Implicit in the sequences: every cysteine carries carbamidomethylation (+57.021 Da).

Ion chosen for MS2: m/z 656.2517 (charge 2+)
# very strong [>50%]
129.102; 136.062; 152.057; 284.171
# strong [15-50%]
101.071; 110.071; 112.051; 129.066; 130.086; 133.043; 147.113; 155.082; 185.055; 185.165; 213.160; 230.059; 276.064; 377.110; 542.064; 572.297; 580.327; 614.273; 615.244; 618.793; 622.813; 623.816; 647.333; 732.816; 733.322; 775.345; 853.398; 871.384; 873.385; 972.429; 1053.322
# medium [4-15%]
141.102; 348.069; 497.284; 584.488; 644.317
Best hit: CDTCMM[Oxidation]NVHK (90%); CDTCM[Oxidation]MNVHK (10%)
The fragments leave the site open.
PTMs: oxidation on M6
Formula: C49H82N16O18S4
Monoisotopic mass: 1310.4876 Da
Cleavages seen: 6 of 9
Protein's organism: Homo sapiens
Residues the ladder does not order: C1-D2, C4-M5, N7-V8
Ion assignments for the leading candidate:
m/z 110.071: immonium H
m/z 129.102: y1-H2O
m/z 130.086: y1-NH3
m/z 133.043: a1
m/z 147.113: y1
m/z 276.064: b2
m/z 284.171: y2
m/z 377.110: b3
m/z 497.284: y4
m/z 644.317: y5
m/z 871.384: y7-CH4SO

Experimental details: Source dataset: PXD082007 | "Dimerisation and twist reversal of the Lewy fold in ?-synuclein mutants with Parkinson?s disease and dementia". Sample from Homo sapiens. Experimental condition: material: brain; extract: sarkosyl-insoluble fraction; method: label-free LC-MS/MS, Q Exactive Plus. enzyme=trypsin. Fragmented using HCD.